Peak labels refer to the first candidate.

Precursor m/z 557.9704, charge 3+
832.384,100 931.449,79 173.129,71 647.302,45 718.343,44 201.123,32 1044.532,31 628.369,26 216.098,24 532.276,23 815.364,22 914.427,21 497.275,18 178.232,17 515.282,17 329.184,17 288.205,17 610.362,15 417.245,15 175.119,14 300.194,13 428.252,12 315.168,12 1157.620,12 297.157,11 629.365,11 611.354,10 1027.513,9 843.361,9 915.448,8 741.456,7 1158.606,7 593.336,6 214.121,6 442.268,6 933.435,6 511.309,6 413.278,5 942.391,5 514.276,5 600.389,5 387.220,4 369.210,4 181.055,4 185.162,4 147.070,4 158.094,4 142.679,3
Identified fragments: y1-NH3 158.094, a2 173.129, y1 175.119, b2 201.123, internal-VN 214.121, internal-SQ 216.098, y2 288.205, internal-VSQ-H2O 297.157, b3 300.194, internal-VSQ 315.168, internal-SQI 329.184, b4-H2O 369.210, b4 387.220, y3 417.245, internal-LVSQ 428.252, internal-SQII 442.268, b5-H2O 497.275, b5 515.282, y4 532.276, b6-H2O 610.362, b6 628.369, y5 647.302, y6 718.343, b7 741.456, y7-NH3 815.364, y7 832.384, y8-NH3 914.427, y8 931.449, y9-NH3 1027.513, y9 1044.532, y10 1157.620
Proposed sequence: SLVSQIIVNADDELR (secure, 99%)
Mods: none
Elemental formula: C71H122N20O26
Monoisotopic mass: 1670.8839 Da
Error: +3.3 ppm
Bonds covered: 13 of 14
Residues the ladder does not order: S1-L2

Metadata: The sample is from Pyropia haitanensis. Recorded for this sample: material: thalli; treatment: desiccation to 5% relative water content. The sample was digested using trypsin. Instrument used: Orbitrap Fusion Lumos. Fragmentation used: HCD.